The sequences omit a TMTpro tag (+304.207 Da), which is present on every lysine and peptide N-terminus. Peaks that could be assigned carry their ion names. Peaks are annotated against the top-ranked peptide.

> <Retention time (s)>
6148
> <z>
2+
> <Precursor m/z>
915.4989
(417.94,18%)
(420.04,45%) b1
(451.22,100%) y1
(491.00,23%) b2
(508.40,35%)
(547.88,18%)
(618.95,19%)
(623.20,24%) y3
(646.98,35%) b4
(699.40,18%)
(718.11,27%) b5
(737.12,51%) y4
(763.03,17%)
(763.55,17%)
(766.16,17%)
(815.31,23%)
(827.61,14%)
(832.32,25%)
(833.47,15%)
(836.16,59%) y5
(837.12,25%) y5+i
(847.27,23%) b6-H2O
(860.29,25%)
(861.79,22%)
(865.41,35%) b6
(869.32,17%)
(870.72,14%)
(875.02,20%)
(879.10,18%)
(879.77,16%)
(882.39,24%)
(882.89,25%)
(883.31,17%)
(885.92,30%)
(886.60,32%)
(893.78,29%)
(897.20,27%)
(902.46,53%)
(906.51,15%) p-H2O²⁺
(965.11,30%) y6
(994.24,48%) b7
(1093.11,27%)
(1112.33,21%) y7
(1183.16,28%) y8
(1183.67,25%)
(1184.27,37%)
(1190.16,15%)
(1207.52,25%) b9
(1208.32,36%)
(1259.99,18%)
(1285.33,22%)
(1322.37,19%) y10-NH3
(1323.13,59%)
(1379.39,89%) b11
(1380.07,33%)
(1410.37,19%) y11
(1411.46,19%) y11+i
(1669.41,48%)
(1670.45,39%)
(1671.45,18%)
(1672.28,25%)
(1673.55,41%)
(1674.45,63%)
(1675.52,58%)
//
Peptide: DAGVAFEVNGDK, 99%
Molecular formula: C68[13C]14H130N16[15N]4O26
Backbone bonds with an ion: 9 of 11
Precursor neutral mass: 1828.983 Da
Order not fixed by the main ion series: G3-V4, G10-D11

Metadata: The sample was sourced from Bacillus phage SPO1. Experimental condition: material: phage-infected cell lysate; extract: soluble protein after heat treatment (PISA); multiplexed conditions: buffer control, 3′3′-cGAMP 200 µM, 3′3′-cGG 200 µM; heat gradient 48–58 °C. The protease used was trypsin. Spectra were acquired by CID fragmentation; the instrument was Orbitrap Eclipse. The fragment scans are low resolution (about ±0.5 m/z).